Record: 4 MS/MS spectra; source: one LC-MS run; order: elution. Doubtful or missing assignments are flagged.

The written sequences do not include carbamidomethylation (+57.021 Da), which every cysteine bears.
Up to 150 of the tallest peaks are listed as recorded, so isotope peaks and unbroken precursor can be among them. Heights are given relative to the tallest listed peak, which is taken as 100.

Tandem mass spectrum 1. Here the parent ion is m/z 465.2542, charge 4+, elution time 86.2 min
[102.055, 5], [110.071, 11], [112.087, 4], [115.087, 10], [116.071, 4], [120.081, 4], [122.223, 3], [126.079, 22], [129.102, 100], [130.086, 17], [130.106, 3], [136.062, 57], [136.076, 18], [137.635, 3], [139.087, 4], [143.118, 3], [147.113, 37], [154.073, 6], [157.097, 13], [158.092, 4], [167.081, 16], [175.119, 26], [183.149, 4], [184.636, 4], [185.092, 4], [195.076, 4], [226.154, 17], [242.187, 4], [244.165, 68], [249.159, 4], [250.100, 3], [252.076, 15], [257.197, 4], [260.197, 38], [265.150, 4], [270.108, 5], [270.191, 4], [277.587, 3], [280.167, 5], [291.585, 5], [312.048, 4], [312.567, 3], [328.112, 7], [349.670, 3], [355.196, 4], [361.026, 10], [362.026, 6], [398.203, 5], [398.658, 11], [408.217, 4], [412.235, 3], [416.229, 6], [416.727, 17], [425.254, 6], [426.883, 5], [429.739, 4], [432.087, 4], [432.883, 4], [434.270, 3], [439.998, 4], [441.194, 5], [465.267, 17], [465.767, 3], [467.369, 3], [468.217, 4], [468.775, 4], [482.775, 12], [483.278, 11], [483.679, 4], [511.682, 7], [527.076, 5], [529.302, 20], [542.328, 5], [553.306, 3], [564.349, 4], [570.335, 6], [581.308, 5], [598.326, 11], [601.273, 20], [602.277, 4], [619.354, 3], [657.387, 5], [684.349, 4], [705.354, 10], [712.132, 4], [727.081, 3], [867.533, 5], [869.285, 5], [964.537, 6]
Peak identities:
147.113	y1 +K
260.197	y2 +I
529.302	y5 +PGD
265.150	y5^2
657.387	y6 +K
867.533	y8 +PI
434.270	y8^2
257.197	b2 +KK
129.102	b2^2
542.328	b5 +GVE
412.235	b8^2 +PSP
130.086	y1-NH3
242.187	y2-H2O
468.775	y9-H3PO4^2
355.196	b7-NH3^2
270.108	PGD internal
398.203	KPGD internal
102.055	imm E
Candidate: KKGVEPSPS(+79.97)PIKPGDIK picked at isotope +1
Posterior probability: 70%
Lower-ranked matches: KKGVEPS(+79.97)PSPIKPGDIK picked at isotope +1 (prob. 15%)
These differ only in where the modification sits.

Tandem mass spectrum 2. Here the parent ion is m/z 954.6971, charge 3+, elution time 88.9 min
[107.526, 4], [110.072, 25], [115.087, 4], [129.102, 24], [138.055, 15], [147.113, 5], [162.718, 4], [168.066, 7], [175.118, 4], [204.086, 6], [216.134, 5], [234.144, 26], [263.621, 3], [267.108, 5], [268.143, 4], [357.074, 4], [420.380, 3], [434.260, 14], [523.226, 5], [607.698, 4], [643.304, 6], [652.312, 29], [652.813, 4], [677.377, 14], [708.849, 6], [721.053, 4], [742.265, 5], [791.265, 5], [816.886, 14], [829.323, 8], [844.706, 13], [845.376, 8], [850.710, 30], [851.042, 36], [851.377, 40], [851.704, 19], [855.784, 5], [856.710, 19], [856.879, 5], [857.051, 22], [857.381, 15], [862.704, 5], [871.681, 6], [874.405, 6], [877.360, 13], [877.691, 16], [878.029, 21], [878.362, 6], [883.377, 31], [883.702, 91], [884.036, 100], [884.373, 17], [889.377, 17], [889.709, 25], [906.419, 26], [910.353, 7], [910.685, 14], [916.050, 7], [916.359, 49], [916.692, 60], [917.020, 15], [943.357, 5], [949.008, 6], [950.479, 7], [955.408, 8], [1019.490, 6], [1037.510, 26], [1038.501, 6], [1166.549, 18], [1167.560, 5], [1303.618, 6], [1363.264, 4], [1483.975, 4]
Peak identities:
147.113	y1 +K
234.144	y2 +S
434.260	y4 +SL
677.377	y6 +KD
950.479	y9 +ASD
1037.510	y10 +S
1166.549	y11 +E
1303.618	y12 +H
652.312	y12^2
708.849	y13^2 +I
816.886	y15^2 +SE
874.405	y16^2 +D
129.102	y1-H2O
216.134	y2-H2O
1019.490	y10-H2O
643.304	y12-H2O^2
268.143	b2-NH3
949.008	prec-NH3^3
110.072	imm H
652.813	y12^2 13C
1167.560	y11 13C
Candidate: QRGS(+79.97)ET(+79.97)DT(+79.97)DSEIHESASDKDSLSK
Posterior probability: 60%
Lower-ranked matches: QRGS(+79.97)ET(+79.97)DTDS(+79.97)EIHESASDKDSLSK (prob. 10%); QRGS(+79.97)ETDT(+79.97)DS(+79.97)EIHESASDKDSLSK (prob. 5%)
These differ only in where the modification sits.

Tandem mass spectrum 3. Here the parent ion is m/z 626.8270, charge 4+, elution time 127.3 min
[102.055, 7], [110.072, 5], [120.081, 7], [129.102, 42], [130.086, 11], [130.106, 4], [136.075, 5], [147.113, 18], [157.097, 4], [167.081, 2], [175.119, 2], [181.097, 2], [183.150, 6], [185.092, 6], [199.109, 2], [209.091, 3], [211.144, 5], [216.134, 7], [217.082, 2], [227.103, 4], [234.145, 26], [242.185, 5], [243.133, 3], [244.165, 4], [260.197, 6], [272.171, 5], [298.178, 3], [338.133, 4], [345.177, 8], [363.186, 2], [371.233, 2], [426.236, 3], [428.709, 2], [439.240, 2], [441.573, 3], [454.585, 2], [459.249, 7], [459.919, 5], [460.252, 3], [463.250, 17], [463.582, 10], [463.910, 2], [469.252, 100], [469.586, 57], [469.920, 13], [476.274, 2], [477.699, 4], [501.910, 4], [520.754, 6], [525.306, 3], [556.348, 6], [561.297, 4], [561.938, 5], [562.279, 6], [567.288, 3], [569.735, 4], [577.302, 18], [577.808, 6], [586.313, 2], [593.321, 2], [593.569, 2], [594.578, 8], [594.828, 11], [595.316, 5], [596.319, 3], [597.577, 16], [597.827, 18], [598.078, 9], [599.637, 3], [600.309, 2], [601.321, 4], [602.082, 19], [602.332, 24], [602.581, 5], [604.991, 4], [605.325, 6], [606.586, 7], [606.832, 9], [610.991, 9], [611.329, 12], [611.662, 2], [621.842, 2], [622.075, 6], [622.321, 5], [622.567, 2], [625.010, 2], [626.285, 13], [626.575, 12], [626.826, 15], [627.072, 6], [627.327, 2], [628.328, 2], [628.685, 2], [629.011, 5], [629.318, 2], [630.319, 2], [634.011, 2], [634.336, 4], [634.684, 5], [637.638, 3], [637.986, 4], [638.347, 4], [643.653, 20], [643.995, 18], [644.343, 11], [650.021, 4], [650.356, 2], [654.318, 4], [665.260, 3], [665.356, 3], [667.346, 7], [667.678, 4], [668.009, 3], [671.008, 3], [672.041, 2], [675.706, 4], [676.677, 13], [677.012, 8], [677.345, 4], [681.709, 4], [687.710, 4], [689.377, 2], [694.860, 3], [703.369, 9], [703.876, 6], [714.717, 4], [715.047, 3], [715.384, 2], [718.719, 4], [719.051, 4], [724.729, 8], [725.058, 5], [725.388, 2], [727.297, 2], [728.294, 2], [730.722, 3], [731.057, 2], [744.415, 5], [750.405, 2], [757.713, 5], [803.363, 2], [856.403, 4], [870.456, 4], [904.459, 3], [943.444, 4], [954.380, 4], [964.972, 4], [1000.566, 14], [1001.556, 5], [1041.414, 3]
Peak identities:
147.113	y1 +K
234.145	y2 +S
363.186	y3 +E
476.274	y4 +L
689.377	y6 +NV
1000.566	y9 +PTI
441.573	b12^3
501.910	b13^3 +T(+79.97)
964.972	b17^2
643.653	b17^3
676.677	b18^3 +V
129.102	y1-H2O
130.086	y1-NH3
216.134	y2-H2O
345.177	y3-H2O
459.249	y4-NH3
439.240	b8-H2O^2
561.297	b10-NH3^2
703.369	b13-H3PO4^2
602.082	prec-H3PO4^4
622.075	prec-H2O^4
622.321	prec-NH3^4
626.575	prec^4
426.236	PTIN internal
525.306	PTINV internal
102.055	imm E
130.106	y1-H2O 13C
460.252	y4-NH3 13C
602.332	prec-H3PO4^4 13C
602.581	prec-H3PO4^4 13C2
622.567	prec-NH3^4 13C
626.826	prec^4 13C
627.072	prec^4 13C2
627.327	prec^4 13C3
677.012	b18^3 13C
677.345	b18^3 13C2
703.876	b13-H3PO4^2 13C
Candidate: RGRLPNNSSRPST(+79.97)PTINVLESK picked at isotope +1
Posterior probability: 30%
Lower-ranked matches: RGRLPNNSS(+79.97)RPSTPTINVLESK picked at isotope +1 (prob. 20%); RGRLPNNS(+79.97)SRPSTPTINVLESK picked at isotope +1 (prob. 20%); RGRLPNNSSRPS(+79.97)TPTINVLESK picked at isotope +1 (prob. 15%)
These differ only in where the modification sits.

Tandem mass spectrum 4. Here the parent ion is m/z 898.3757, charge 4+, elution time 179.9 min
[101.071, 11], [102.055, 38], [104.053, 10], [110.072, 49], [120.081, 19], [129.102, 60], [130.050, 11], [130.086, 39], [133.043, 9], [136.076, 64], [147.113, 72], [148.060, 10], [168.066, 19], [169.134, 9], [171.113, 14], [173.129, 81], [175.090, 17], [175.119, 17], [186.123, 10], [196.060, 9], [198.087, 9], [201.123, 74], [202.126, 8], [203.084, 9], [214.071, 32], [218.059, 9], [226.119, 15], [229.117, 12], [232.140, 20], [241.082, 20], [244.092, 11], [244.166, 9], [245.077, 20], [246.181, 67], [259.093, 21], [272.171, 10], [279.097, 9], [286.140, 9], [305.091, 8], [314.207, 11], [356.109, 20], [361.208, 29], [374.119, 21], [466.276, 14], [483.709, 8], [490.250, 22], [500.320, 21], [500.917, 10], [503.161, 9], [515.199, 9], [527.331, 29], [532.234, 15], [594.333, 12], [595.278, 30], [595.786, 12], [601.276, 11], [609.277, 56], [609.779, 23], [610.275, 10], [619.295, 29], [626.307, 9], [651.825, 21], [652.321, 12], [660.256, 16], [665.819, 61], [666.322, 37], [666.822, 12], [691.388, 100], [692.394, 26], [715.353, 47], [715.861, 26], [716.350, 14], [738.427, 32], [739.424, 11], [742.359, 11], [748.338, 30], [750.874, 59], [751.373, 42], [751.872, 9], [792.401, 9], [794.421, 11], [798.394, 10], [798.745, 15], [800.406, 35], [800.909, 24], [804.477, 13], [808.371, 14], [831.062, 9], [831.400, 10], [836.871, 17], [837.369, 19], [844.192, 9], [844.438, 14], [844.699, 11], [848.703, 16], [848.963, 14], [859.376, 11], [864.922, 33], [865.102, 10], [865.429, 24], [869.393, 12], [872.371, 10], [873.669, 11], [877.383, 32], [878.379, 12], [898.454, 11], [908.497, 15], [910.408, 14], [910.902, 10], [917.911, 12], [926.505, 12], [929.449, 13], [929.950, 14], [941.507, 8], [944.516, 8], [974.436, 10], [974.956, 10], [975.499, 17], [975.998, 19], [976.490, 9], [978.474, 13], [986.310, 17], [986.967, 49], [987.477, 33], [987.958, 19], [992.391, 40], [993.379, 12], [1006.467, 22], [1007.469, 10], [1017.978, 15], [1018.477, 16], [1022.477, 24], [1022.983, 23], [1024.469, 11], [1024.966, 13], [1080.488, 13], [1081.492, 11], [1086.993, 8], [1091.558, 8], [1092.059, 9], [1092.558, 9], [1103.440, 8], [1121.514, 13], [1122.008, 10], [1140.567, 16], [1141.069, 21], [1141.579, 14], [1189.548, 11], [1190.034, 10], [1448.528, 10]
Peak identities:
175.119	y1 +R
272.171	y2 +P
594.333	y5 +PPQ
691.388	y6 +P
804.477	y7 +L
917.911	y15^2
1017.978	y17^2 +SL
186.123	b2 +KG
986.310	b8
356.109	b6-H2O^2
101.071	imm Q
102.055	imm E
110.072	imm H
120.081	imm F
133.043	imm C(cam)
136.076	imm Y
692.394	y6 13C
1018.477	y17^2 13C
Candidate: KGTCS(+79.97)DQEYDQYSLEDEEEFDHLPPPQPR picked at isotope +1
Posterior probability: 30%
Lower-ranked matches: KGTCSDQEY(+79.97)DQYSLEDEEEFDHLPPPQPR picked at isotope +1 (prob. 30%); KGT(+79.97)CSDQEYDQYSLEDEEEFDHLPPPQPR picked at isotope +1 (prob. 20%); KGTCSDQEYDQY(+79.97)SLEDEEEFDHLPPPQPR picked at isotope +1 (prob. 10%)
These differ only in where the modification sits.

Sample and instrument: The material is from Homo sapiens. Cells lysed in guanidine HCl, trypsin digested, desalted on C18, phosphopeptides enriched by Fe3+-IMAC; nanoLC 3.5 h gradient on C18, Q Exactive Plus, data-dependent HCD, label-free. Sample conditions: health: multiple myeloma; strain: AMO-1; extract: phosphopeptide enrichment (Fe3+-IMAC). Peptides were produced with trypsin as the protease. The instrument in this experiment was Q Exactive Plus; ions were fragmented by HCD.